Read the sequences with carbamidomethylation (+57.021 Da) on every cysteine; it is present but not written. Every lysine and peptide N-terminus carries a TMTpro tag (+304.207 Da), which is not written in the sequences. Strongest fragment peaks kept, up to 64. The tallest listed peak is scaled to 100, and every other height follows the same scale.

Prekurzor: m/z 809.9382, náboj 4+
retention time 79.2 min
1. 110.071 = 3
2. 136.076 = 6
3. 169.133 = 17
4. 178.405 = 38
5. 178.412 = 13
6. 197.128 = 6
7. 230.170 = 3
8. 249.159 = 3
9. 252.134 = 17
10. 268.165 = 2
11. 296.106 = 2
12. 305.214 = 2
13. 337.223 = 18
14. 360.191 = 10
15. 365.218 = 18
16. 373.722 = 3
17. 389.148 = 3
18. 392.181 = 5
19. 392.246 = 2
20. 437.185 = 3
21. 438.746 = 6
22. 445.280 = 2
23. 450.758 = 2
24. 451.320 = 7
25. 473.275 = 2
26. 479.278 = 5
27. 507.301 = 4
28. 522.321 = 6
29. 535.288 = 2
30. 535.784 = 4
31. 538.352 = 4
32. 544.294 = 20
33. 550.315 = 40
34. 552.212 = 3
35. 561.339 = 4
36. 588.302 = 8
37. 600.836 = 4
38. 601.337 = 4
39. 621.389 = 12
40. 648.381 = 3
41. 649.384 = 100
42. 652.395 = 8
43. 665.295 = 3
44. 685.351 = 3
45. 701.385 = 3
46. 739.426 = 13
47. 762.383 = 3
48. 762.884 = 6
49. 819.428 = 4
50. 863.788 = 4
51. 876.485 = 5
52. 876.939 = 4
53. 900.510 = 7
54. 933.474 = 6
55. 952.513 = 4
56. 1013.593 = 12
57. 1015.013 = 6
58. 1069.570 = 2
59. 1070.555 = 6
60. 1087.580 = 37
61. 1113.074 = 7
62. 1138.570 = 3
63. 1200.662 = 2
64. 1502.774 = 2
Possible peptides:
#1 SSAVPPGLPVYLDLCYIPNHSNSK - 99%
PTMs: only the fixed ones | Formula: C134[13C]14H232N32[15N]4O42S | Calculated monoisotopic mass: 3235.7197 Da | Mass error: +1.2 ppm | Matched intensity: 76% | Bond coverage: 14 of 23 | Species: Homo sapiens | Measured neutral mass: 3235.724 Da | Residues whose order the peaks leave open: P5-G7, P9-L14, C15-Y16, P18-N19
Fragment assignments: y1+ at 451.320, y2+ at 538.352, y3+ at 652.395, y4+ at 739.426, y5+ at 876.485, y5++ at 438.746, y7+ at 1087.580, y7++ at 544.294, y8+ at 1200.662, y8++ at 600.836, y10++ at 762.383, b1+ at 392.246, b2+ at 479.278, b3+ at 550.315, b4+ at 649.384, b7+ at 900.510, b8+ at 1013.593, y7-H2O+ at 1069.570, y7-NH3+ at 1070.555, y7-H2O++ at 535.288, y7-NH3++ at 535.784, a3+ at 522.321, a4+ at 621.389, int. VP-CO at 169.133, int. VP at 197.128, int. PPG at 252.134, int. AVP at 268.165, int. PVY at 360.191, int. AVPP at 365.218, int. DLC at 389.148, int. YLD at 392.181, int. LCY at 437.185, int. LPVY at 473.275, int. DLCY at 552.212, int. PPGLPV at 561.339, int. PVYLD at 588.302, int. PVYLDL at 701.385, immonium H at 110.071, immonium Y at 136.076, whole tag at 305.214, y8++ iso1 at 601.337, y10++ iso1 at 762.884

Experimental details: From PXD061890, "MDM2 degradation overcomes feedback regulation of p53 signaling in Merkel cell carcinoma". The sample was obtained from Homo sapiens. The enzyme used for digestion was trypsin. Instrument: Orbitrap Fusion Lumos; fragmentation: HCD.